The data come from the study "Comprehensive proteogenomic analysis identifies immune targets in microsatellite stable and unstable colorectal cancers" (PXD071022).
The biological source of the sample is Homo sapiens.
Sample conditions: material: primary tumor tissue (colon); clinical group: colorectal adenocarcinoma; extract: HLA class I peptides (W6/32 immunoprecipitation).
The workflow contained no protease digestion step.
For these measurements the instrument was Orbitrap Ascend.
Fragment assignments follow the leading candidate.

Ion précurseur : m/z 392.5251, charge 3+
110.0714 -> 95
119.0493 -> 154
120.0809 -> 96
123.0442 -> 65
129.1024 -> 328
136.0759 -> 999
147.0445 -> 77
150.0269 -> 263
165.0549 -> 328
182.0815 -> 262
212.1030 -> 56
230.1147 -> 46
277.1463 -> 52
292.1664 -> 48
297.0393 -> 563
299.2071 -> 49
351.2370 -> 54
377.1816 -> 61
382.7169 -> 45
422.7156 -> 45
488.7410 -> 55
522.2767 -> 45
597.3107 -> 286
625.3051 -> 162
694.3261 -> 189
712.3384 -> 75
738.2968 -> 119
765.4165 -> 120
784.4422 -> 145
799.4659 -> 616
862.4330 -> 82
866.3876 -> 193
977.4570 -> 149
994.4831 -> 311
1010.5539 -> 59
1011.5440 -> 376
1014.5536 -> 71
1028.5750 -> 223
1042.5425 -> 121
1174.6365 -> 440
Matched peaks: y1+ = 182.0815, b2++ = 129.1024, b8+ = 994.4831, y6-H2O+ = 738.2968, b7-NH3+ = 862.4330, b8-NH3+ = 977.4570, b8-H2O++ = 488.7410, immonium Y = 136.0759
Potential peptides:
1. KKYKDESDY (90%)
Precursor error: +2.4 ppm
Cleavages seen: 2 of 8
Taxon: Homo sapiens